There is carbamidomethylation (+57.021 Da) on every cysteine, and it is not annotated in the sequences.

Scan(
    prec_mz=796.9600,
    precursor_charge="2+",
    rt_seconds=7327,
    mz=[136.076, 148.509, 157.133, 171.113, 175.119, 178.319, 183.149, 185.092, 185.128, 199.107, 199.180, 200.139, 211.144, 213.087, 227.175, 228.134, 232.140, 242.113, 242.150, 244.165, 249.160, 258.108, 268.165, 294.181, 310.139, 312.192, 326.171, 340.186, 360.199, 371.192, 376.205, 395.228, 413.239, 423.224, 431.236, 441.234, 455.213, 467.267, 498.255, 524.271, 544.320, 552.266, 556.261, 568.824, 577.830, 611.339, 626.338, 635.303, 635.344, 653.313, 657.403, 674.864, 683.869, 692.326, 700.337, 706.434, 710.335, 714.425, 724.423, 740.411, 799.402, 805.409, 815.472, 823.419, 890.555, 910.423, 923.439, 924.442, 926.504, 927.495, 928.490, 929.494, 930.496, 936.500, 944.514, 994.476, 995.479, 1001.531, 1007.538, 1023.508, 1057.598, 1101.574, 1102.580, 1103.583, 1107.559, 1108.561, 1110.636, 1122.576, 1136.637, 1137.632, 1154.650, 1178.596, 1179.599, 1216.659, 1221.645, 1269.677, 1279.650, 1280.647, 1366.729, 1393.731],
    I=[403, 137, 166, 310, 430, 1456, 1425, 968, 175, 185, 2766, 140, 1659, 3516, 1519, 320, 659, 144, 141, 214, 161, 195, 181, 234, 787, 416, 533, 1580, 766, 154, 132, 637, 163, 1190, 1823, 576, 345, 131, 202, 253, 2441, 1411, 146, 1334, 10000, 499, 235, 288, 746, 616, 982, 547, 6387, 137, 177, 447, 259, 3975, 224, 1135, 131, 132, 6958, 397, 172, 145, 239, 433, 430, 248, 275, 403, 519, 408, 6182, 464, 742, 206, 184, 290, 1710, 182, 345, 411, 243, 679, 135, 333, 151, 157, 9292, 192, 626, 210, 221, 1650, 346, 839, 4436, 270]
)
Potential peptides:
1. LLPDPLETGILAQGR: 90%
PTMs: none; Monoisotopic mass: 1591.8934 Da; Error: +7.6 ppm; Explained intensity: 83%; Cleavages seen: 14 of 14; Order taken from the database: none
Explained peaks: 157.133: int(LA-CO), 171.113: int(GI), 175.119: y1+, 183.149: int(LP-CO), 185.092: int(PD-CO), 185.128: int(LA), 199.180: a2+, 211.144: int(LP), 213.087: int(PD), 227.175: b2+, 232.140: y2+, 310.139: int(PDP), 326.171: int(LPD), 340.186: int(PLE), 360.199: y3+, 423.224: int(LPDP), 431.236: y4+, 441.234: int(PLET), 455.213: int(DPLE), 498.255: int(PLETG), 544.320: y5+, 552.266: int(PDPLE), 568.824: y11-H2O++, 577.830: y11++, 611.339: int(PLETGI), 626.338: y12-H2O++, 635.344: y12++, 653.313: int(PDPLET), 657.403: y6+, 674.864: y13-H2O++, 683.869: y13++, 714.425: y7+, 740.411: y14++, 815.472: y8+, 926.504: y9-H2O+, 927.495: y9-NH3+, 928.490: y9-NH3+ iso1, 936.500: b9+, 944.514: y9+, 1057.598: y10+, 1136.637: y11-H2O+, 1137.632: y11-NH3+, 1154.650: y11+, 1269.677: y12+, 1366.729: y13+

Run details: The sample: organism: Homo sapiens; method: Orbitrap Fusion Lumos, trypsin digest, EThcD. enzyme=trypsin. Ion dissociation was performed by HCD.